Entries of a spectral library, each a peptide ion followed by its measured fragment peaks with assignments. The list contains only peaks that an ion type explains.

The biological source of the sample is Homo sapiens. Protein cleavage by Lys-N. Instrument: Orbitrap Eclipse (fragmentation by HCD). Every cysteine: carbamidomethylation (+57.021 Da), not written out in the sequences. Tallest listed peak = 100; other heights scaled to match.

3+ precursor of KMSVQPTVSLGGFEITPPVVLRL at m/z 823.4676
[
mz:1461.735 i:9.2 annotation:b14
mz:1397.822 i:5.7 annotation:y13
mz:1332.700 i:5.3 annotation:b13
mz:1185.620 i:19.0 annotation:b12
mz:1136.700 i:10.3 annotation:y10
mz:1128.596 i:5.4 annotation:b11
mz:1071.580 i:6.2 annotation:b10
mz:1007.666 i:21.4 annotation:y9
mz:958.494 i:5.6 annotation:b9
mz:894.577 i:60.2 annotation:y8
mz:871.471 i:10.5 annotation:b8
mz:793.528 i:100.0 annotation:y7
mz:776.502 i:5.9 annotation:y7-NH3
mz:731.385 i:7.7 annotation:b14++
mz:696.475 i:18.1 annotation:y6
mz:662.430 i:3.4 annotation:int. PPVVLR
mz:593.319 i:4.6 annotation:b12++
mz:574.305 i:13.8 annotation:b5
mz:557.282 i:4.4 annotation:b5-NH3
mz:500.356 i:2.8 annotation:y4
mz:446.242 i:2.9 annotation:b4
mz:401.288 i:4.4 annotation:y3
mz:397.268 i:43.0 annotation:y7++
mz:391.161 i:2.9 annotation:int. GGFE
mz:348.741 i:6.8 annotation:y6++
mz:315.166 i:3.6 annotation:int. SVQ
mz:288.204 i:3.4 annotation:y2
mz:277.118 i:5.1 annotation:int. FE
mz:215.140 i:4.2 annotation:int. IT
mz:205.098 i:2.7 annotation:int. GF
mz:199.108 i:3.1 annotation:int. PT
mz:197.129 i:4.3 annotation:int. PV
mz:177.101 i:3.3 annotation:int. GF-CO
mz:171.114 i:3.0 annotation:int. LG
mz:120.081 i:29.7 annotation:immonium F
]
P(correct): 0.99

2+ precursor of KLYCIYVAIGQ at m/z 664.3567
[
mz:1124.620 i:14.6 annotation:b9
mz:1011.527 i:56.2 annotation:b8
mz:940.486 i:32.6 annotation:b7
mz:841.430 i:31.7 annotation:b6
mz:813.429 i:9.5 annotation:a6
mz:678.364 i:22.3 annotation:b5
mz:650.361 i:10.1 annotation:y6
mz:591.318 i:7.8 annotation:b10++
mz:565.276 i:7.6 annotation:b4
mz:437.185 i:19.1 annotation:int. LYC
mz:317.181 i:15.0 annotation:y3
mz:300.155 i:19.4 annotation:y3-NH3
mz:204.097 i:100.0 annotation:y2
mz:187.071 i:49.9 annotation:y2-NH3
mz:147.076 i:52.8 annotation:y1
mz:136.075 i:41.5 annotation:immonium Y
mz:133.043 i:7.7 annotation:immonium C(cam)
mz:130.050 i:45.4 annotation:y1-NH3
]
P(correct): 0.99

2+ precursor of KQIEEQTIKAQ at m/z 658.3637
[
mz:1169.641 i:28.3 annotation:b10
mz:1059.561 i:58.5 annotation:y9
mz:1042.552 i:17.0 annotation:y9-NH3
mz:970.524 i:75.9 annotation:b8
mz:953.509 i:25.6 annotation:b8-NH3
mz:952.506 i:24.0 annotation:b8-H2O
mz:946.477 i:54.2 annotation:y8
mz:857.444 i:61.3 annotation:b7
mz:839.427 i:30.0 annotation:b7-H2O
mz:649.852 i:32.4 annotation:p-NH3++
mz:649.371 i:15.0 annotation:p-H2O++
mz:628.328 i:25.0 annotation:b5
mz:585.320 i:65.6 annotation:b10++
mz:560.334 i:18.9 annotation:y5
mz:459.292 i:24.1 annotation:y4
mz:370.244 i:27.6 annotation:b3
mz:346.207 i:100.0 annotation:y3
mz:257.161 i:14.7 annotation:b2
mz:240.134 i:21.8 annotation:b2-NH3
mz:239.151 i:21.9 annotation:b2-H2O
mz:218.113 i:50.3 annotation:y2
mz:147.076 i:36.0 annotation:y1
mz:129.066 i:12.9 annotation:y1-H2O
]
P(correct): 0.99

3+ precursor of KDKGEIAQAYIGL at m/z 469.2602
[
mz:1104.554 i:12.5 annotation:b10
mz:941.503 i:37.9 annotation:b9
mz:870.471 i:8.7 annotation:b8
mz:742.406 i:17.5 annotation:b7
mz:471.254 i:13.6 annotation:b9++
mz:435.736 i:15.0 annotation:b8++
mz:200.103 i:12.3 annotation:int. AQ
mz:189.123 i:66.0 annotation:y2
mz:171.113 i:14.3 annotation:y2-H2O
mz:136.075 i:100.0 annotation:immonium Y
mz:132.102 i:62.0 annotation:y1
]
P(correct): 0.99